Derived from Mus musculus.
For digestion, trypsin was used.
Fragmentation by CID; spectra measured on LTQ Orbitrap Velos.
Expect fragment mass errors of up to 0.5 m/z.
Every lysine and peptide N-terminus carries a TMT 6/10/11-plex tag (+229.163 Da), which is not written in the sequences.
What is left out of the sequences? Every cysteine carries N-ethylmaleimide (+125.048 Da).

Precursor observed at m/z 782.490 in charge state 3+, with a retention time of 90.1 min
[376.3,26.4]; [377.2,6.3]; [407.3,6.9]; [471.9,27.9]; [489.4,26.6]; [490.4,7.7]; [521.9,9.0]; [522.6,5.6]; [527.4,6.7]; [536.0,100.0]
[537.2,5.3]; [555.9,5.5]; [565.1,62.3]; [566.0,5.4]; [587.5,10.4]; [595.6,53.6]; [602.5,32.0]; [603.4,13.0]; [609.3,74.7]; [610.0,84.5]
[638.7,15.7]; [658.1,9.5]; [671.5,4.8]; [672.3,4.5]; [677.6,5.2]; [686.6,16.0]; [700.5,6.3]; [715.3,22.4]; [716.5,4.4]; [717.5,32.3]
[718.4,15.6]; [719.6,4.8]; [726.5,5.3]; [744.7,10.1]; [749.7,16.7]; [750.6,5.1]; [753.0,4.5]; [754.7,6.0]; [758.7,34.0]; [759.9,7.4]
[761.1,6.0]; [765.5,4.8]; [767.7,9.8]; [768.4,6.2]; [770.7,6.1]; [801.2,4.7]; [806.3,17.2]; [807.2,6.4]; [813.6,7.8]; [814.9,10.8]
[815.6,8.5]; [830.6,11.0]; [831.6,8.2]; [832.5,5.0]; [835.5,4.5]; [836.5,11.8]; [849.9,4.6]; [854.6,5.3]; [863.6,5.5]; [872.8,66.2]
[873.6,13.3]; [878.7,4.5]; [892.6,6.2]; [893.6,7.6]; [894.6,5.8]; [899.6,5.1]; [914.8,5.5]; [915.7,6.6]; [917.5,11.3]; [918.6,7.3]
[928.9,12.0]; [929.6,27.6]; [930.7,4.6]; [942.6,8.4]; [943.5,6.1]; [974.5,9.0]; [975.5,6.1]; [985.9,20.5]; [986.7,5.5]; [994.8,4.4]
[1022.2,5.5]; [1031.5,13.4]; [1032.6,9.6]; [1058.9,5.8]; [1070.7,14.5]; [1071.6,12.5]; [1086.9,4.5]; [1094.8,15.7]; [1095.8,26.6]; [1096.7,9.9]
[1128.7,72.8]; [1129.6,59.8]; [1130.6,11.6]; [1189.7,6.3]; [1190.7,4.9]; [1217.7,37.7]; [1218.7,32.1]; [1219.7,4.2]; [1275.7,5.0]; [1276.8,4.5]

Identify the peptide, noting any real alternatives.
KILEQFPGGSIDLLK
Certainty: 99%
Next best: nothing close

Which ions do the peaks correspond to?
536.0 b5^2; 609.3 b6^2; 1128.7 y9; 872.8 b12^2; 565.1 y9^2; 1129.6 y9+i; 1217.7 b6; 758.7 b10^2; 717.5 y4; 1218.7 b6+i; 602.5 y3; 471.9 b4^2; 489.4 y2; 376.3 y1; 715.3 b9^2; 985.9 b14^2; 749.7 b10-18^2; 686.6 b8^2; 638.7 y10^2; 718.4 y4+i; 1070.7 b5; 1031.5 y8; 603.4 y3+i; 1071.6 b5+i; 917.5 y6; 830.6 y5; 587.5 b1; 1032.6 y8+i; 658.1 b7^2; 974.5 y7; 942.6 b4; 490.4 y2+i; 918.6 y6+i; 377.2 y1+i; 700.5 b2; 975.5 y7+i; 943.5 b4+i; 899.6 y6-18; 1275.7 y10; 1276.8 y10+i